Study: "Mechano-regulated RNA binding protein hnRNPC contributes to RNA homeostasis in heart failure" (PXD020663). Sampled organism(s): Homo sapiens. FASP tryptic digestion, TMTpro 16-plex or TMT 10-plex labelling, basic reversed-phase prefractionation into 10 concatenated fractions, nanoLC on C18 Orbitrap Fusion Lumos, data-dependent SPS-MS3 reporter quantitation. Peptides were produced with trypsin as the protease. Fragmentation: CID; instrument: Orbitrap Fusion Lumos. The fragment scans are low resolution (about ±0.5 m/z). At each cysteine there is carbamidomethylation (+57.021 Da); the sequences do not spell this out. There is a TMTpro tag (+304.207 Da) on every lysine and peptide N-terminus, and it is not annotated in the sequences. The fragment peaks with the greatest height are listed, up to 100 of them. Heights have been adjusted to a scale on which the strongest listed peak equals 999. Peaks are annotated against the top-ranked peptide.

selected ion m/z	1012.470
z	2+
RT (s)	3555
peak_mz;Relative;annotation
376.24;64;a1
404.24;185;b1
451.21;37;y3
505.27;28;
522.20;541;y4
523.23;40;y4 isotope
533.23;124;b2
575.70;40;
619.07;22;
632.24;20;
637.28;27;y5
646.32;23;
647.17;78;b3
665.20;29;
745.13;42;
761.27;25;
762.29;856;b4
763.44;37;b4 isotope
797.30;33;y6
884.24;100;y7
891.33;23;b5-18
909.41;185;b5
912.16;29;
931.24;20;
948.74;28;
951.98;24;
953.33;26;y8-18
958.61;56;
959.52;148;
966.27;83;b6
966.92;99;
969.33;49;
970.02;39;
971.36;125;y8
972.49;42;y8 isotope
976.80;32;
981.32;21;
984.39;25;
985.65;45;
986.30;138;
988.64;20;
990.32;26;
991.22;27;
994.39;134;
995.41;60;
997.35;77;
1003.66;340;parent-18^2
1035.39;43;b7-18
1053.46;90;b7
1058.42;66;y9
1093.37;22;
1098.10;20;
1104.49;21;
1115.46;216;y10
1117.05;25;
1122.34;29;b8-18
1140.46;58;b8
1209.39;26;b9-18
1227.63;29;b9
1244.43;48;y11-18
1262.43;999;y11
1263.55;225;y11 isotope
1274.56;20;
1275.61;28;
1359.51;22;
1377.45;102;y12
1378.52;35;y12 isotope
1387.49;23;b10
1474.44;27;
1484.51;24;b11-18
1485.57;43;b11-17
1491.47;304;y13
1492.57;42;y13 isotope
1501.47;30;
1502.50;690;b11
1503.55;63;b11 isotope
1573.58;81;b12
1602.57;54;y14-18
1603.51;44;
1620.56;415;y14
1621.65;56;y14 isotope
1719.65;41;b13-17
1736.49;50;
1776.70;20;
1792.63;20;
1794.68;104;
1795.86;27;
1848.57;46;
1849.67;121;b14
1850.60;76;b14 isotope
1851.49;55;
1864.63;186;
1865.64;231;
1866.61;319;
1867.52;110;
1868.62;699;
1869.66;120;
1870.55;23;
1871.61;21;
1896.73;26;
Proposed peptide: VENDFGSSSCDAYLR (confidence 0.99)
Formula: C79[13C]7H131N21[15N]2O31S
Calculated monoisotopic mass: 2022.9278 Da
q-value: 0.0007
Source protein: Titin (TTN, Q8WZ42)
Observed mass: 2022.925 Da